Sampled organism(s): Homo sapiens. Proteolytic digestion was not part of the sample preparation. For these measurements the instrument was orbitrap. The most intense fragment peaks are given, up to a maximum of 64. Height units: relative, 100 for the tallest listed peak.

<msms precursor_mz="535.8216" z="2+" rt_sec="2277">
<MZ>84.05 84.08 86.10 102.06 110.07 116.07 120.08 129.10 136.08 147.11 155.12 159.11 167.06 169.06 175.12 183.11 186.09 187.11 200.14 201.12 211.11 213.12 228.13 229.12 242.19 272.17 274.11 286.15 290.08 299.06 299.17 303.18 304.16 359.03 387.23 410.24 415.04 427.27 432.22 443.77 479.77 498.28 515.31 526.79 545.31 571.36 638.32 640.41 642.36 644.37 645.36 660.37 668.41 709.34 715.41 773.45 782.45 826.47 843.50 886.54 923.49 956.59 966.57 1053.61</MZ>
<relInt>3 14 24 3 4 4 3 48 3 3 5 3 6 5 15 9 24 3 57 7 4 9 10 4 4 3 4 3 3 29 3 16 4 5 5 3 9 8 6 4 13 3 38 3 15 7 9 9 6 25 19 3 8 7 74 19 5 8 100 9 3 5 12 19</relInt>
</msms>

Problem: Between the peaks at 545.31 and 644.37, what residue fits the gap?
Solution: The observed gap, 99.06, agrees with the residue mass of valine (V), 99.07.

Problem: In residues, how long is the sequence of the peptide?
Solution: 9 amino acid residues.

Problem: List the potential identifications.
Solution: NIKAVIEQR, high, 99%

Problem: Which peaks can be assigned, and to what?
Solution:
175.12	y1
303.18	y2
432.22	y3
545.31	y4
644.37	y5
715.41	y6
843.50	y7
956.59	y8
228.13	b2
427.27	b4
286.15	y2-NH3
826.47	y7-NH3
211.11	b2-NH3
410.24	b4-NH3
200.14	a2
242.19	internal-IK
84.05	imm E-H2O
84.08	imm K-NH3
86.10	imm L/I
102.06	imm E

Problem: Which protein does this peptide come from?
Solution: E3 ubiquitin-protein transferase RMND5A (RMND5A, Q9H871), residues 298 to 306; the same sequence is also encoded elsewhere (other genes: 1).

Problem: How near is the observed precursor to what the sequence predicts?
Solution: A theoretical m/z of 535.8195 puts the error at +4.0 ppm.

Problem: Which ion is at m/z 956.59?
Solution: The peak at m/z 956.59 comes from y8, that is, the last 8 residues (IKAVIEQR), charge 1+.

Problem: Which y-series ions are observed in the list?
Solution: y1, y2, y3, y4, y5, y6, y7 and y8.